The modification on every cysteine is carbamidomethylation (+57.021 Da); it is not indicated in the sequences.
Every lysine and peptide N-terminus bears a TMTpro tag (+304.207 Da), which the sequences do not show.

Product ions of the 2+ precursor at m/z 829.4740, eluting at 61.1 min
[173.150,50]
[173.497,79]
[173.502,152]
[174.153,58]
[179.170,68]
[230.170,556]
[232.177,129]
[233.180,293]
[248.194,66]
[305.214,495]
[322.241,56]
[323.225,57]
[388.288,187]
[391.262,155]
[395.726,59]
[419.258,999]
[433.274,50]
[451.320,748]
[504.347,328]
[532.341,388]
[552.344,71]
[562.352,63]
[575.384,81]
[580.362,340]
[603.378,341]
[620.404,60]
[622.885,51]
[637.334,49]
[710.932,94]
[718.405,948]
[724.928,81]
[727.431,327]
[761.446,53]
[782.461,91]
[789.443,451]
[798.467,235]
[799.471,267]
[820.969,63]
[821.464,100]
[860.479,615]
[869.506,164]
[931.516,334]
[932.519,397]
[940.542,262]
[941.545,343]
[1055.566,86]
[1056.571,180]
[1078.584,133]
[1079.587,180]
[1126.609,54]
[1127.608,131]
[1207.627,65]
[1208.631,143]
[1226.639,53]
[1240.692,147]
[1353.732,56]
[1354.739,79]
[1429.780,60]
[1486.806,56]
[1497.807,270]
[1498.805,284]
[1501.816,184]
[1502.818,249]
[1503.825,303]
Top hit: NLADAAAFEK (99%)
Modified residues: only the fixed ones; Precursor error: +0.1 ppm; Bond coverage: 9 of 9; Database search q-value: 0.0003
Ion assignments: 305.214 -> whole tag; 391.262 -> a(1); 419.258 -> b(1); 451.320 -> y(1); 504.347 -> a(2); 532.341 -> b(2); 562.352 -> y(2)-H2O; 575.384 -> a(3); 580.362 -> y(2); 603.378 -> b(3); 718.405 -> b(4); 727.431 -> y(3); 761.446 -> a(5); 789.443 -> b(5); 798.467 -> y(4); 860.479 -> b(6); 869.506 -> y(5); 931.516 -> b(7); 940.542 -> y(6); 1055.566 -> y(7); 1078.584 -> b(8); 1126.609 -> y(8); 1207.627 -> b(9)

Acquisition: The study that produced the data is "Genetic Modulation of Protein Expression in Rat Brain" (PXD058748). The sample was taken from Rattus norvegicus. Sample conditions: material: whole brain. Protease used: trypsin. Fragmentation was carried out by HCD, with Orbitrap Fusion as the instrument.